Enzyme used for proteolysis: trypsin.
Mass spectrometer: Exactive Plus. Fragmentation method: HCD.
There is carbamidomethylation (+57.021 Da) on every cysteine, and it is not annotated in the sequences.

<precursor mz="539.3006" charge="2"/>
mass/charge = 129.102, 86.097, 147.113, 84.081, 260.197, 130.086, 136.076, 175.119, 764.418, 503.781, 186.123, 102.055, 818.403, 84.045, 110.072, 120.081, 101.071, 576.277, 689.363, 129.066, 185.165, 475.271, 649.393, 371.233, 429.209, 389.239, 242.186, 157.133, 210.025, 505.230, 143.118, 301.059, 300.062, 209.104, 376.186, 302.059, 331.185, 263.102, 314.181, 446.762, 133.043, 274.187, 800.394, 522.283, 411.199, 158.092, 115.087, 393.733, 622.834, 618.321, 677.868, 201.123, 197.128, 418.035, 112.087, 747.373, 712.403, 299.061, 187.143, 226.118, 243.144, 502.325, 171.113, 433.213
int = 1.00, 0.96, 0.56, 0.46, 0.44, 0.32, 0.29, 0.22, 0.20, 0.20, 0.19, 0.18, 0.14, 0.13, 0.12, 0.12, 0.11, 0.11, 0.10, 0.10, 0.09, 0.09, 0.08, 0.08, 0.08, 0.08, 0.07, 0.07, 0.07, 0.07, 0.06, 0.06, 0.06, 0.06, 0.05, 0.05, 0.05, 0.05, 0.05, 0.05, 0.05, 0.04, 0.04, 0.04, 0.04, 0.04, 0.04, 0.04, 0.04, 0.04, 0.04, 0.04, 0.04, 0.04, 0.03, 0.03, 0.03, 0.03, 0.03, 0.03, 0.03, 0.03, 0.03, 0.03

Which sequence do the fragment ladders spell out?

Precursor (2+) at m/z 539.3006: neutral mass 1076.587 Da.

y ions in order from the C-terminus, measured from water plus a proton (19.018):
y1 147.113: +128.095 = K
y2 260.197: +113.084 = L/I
y3 389.239: +129.042 = E
y4 502.325: +113.086 = L/I
y5 649.393: +147.068 = F
y6 764.418: +115.025 = D
Taking the last y ion from MH+ leaves 313.18 = residues left unassigned

b series, N-terminal residue first, counted from a proton (1.007):
b(n) 129.066: +128.059 = a gap that fits Q, or A + G (order open)
b(n) 314.181: +185.115 = a gap that fits G + K (order open)
b(n) 429.209: +115.028 = D
b(n) 576.277: +147.068 = F
b(n) 689.363: +113.086 = L/I
b(n) 818.403: +129.040 = E
Difference between MH+ less water and the last b ion: 241.18 = a gap that fits K + L/I (order open)

The steps fix <128.059><185.115>DFLELK, where a mass stands for residues that they leave open. L stands for leucine or isoleucine, which have the same mass.

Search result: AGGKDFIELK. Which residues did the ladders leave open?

The gap of 128.059 is AG, calculated 128.059.
The gap of 185.115 is GK, calculated 185.116.
The peptide's calculated mass is 1076.587 Da.

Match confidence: 99%
Matched peaks: 84.045 = Imm-E-H2O, 84.081 = Imm-K-NH3, 86.097 = Imm-L/I, 101.071 = a2, 102.055 = Imm-E, 120.081 = Imm-F, 129.066 = b2, 129.102 = y1-H2O, 130.086 = y1-NH3, 147.113 = y1, 158.092 = a3, 186.123 = internal GK, 242.186 = y2-H2O, 243.144 = internal GGK, 260.197 = y2, 263.102 = internal DF, 314.181 = b4, 371.233 = y3-H2O, 376.186 = internal DFI, 389.239 = y3, 411.199 = b5-H2O, 429.209 = b5, 446.762 = y7 2+, 475.271 = y8 2+, 502.325 = y4, 503.781 = y9 2+, 505.230 = internal DFIE, 576.277 = b6, 649.393 = y5, 689.363 = b7, 764.418 = y6, 800.394 = b8-H2O, 818.403 = b8